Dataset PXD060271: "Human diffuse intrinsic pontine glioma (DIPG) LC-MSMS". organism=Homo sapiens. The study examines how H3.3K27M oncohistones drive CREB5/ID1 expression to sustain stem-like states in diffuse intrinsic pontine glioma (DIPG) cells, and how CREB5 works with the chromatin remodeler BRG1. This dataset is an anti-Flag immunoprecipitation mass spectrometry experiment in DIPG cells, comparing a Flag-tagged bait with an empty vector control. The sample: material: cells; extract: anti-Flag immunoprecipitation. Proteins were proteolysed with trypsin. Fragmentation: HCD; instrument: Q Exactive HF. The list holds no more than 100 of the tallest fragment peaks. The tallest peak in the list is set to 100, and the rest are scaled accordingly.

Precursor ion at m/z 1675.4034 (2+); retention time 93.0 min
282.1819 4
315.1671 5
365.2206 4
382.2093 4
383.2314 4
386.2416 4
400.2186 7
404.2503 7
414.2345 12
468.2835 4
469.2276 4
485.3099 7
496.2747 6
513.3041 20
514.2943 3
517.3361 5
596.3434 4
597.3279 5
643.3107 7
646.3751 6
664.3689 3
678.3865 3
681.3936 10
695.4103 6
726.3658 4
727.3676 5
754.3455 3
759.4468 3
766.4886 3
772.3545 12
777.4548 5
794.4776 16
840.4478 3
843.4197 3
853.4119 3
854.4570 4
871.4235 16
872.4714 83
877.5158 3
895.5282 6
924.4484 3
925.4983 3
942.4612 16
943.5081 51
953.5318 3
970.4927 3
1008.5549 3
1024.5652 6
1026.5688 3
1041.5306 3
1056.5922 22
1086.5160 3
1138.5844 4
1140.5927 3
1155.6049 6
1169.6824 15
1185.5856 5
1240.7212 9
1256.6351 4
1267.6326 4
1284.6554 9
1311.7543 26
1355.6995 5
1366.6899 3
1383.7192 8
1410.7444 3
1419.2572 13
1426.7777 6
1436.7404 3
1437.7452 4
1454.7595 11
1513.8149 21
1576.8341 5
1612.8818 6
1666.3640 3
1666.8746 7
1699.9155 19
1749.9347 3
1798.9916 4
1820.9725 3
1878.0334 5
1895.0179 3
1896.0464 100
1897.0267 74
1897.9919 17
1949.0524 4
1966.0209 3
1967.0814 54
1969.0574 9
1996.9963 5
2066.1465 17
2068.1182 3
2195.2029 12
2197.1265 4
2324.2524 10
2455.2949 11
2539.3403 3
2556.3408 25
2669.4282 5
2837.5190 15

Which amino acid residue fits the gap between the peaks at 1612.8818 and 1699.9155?
gap=87.0337; residue=serine (S); residue mass=87.0320

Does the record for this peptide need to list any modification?
The answer is no.

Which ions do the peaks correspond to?
404.2503 (y3 +KEK), 517.3361 (y4 +I), 646.3751 (y5 +E), 872.4714 (y7 +PE), 943.5081 (y8 +A), 1056.5922 (y9 +L), 1169.6824 (y10 +L), 1240.7212 (y11 +A), 1311.7543 (y12 +A), 1426.7777 (y13 +D), 1513.8149 (y14 +S), 1612.8818 (y15 +V), 1699.9155 (y16 +S), 1798.9916 (y17 +V), 1896.0464 (y18 +P), 1967.0814 (y19 +A), 2066.1465 (y20 +V), 2195.2029 (y21 +E), 2324.2524 (y22 +E), 2455.2949 (y23 +M), 2556.3408 (y24 +T), 2669.4282 (y25 +I), 2837.5190 (y27 +PA), 1419.2572 (y27++), 400.2186 (b4), 513.3041 (b5 +L), 681.3936 (b7 +PA), 794.4776 (b8 +I), 895.5282 (b9 +T), 1026.5688 (b10 +M), 1155.6049 (b11 +E), 1284.6554 (b12 +E), 1383.7192 (b13 +V), 1454.7595 (b14 +A), 386.2416 (y3-H2O), 854.4570 (y7-H2O), 925.4983 (y8-H2O), 1878.0334 (y18-H2O), 1949.0524 (y19-H2O), 1024.5652 (y20-H2O++), 1410.7444 (y27-NH3++), 382.2093 (b4-H2O), 496.2747 (b5-NH3), 664.3689 (b7-NH3), 777.4548 (b8-NH3), 877.5158 (b9-H2O), 1008.5549 (b10-H2O), 1138.5844 (b11-NH3), 1267.6326 (b12-NH3), 1366.6899 (b13-NH3), 1436.7404 (b14-H2O), 1437.7452 (b14-NH3), 485.3099 (a5), 766.4886 (a8), 1666.3640 (precursor-H2O++), 1666.8746 (precursor-NH3++), 282.1819 (internal LPA), 315.1671 (internal SNL), 383.2314 (internal PAIT), 414.2345 (internal VSNL), 469.2276 (internal PEEI), 597.3279 (internal PEEIK), 643.3107 (internal PAITME), 726.3658 (internal PEEIKE)

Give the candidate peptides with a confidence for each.
VVSNLPAITMEEVAPVSVSDAALLAPEEIKEK [0.99]

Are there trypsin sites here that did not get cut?
Yes; the enzyme missed 1, after K30.

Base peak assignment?
The peak at m/z 1896.0464 is the ion y18, which here means the last 18 residues (PVSVSDAALLAPEEIKEK), charge 1+.

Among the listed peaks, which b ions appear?
b4, b5, b7, b8, b9, b10, b11, b12, b13 and b14.

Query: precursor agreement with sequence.
Against the calculated m/z of 1675.3942, the error is +5.5 ppm.